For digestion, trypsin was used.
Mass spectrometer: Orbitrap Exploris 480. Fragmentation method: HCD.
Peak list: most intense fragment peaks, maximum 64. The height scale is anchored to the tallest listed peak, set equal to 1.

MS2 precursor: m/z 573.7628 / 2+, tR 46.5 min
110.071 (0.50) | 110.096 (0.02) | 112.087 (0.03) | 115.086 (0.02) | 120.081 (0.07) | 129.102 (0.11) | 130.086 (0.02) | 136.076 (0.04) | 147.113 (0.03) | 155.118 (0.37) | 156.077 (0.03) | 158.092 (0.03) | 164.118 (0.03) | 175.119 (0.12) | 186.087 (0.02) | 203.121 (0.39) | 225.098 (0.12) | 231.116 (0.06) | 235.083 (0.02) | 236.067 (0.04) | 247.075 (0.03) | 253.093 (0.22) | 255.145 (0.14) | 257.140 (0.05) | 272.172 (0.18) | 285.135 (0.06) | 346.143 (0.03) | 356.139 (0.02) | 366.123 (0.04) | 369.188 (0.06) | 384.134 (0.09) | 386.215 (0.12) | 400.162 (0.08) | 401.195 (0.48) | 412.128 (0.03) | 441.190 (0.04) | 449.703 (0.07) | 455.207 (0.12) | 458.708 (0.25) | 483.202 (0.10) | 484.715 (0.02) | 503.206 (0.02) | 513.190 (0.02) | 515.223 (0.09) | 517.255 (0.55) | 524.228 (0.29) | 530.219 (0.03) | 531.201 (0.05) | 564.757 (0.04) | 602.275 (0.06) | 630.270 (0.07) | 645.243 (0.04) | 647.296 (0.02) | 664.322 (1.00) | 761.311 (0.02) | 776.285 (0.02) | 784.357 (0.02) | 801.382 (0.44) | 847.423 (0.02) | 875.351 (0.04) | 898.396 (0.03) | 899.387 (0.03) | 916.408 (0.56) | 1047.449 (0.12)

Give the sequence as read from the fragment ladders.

A neutral mass of 1145.511 Da follows from the precursor at m/z 573.7628 with charge 2+.

y series, read from the C-terminus, starting from water plus a proton (19.018):
y1 175.119: +156.101 = R
y2 272.172: +97.053 = P
y3 386.215: +114.043 = N
y4 517.255: +131.040 = M
y5 664.322: +147.067 = F
y6 801.382: +137.060 = H
y7 916.408: +115.026 = D
y8 1047.449: +131.041 = M
Difference between MH+ and the last y ion: 99.07 = V

We read the b series from the N-terminus, starting from a proton (1.007):
b2 231.116: +230.109 = possibly E + T, or M + V (order not shown)
b3 346.143: +115.027 = D
b4 483.202: +137.059 = H
b5 630.270: +147.068 = F
b6 761.311: +131.041 = M
b7 875.351: +114.040 = N
Subtracting water and the last b ion from MH+: 253.16 = possibly P + R (order not shown)

The spectrum matches VMDHFMNPR, whose calculated mass is 1145.511 Da.

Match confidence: 99%
Fragment annotation:
  110.071 imm. H
  112.087 imm. R-17
  120.081 imm. F
  158.092 y1-17
  175.119 y1
  203.121 a2
  225.098 internal DH-28
  231.116 b2
  247.075 internal MD
  253.093 internal DH
  255.145 y2-17
  257.140 internal HF-28
  272.172 y2
  285.135 internal HF
  346.143 b3
  369.188 y3-17
  384.134 internal MDH
  386.215 y3
  400.162 internal DHF
  401.195 y6^2
  449.703 y7-18^2
  455.207 a4
  458.708 y7^2
  483.202 b4
  515.223 y8-18^2
  517.255 y4
  524.228 y8^2
  530.219 internal HFMN
  531.201 internal MDHF
  564.757 parent-18^2
  602.275 a5
  630.270 b5
  647.296 y5-17
  664.322 y5
  761.311 b6
  784.357 y6-17
  801.382 y6
  875.351 b7
  898.396 y7-18
  899.387 y7-17
  916.408 y7
  1047.449 y8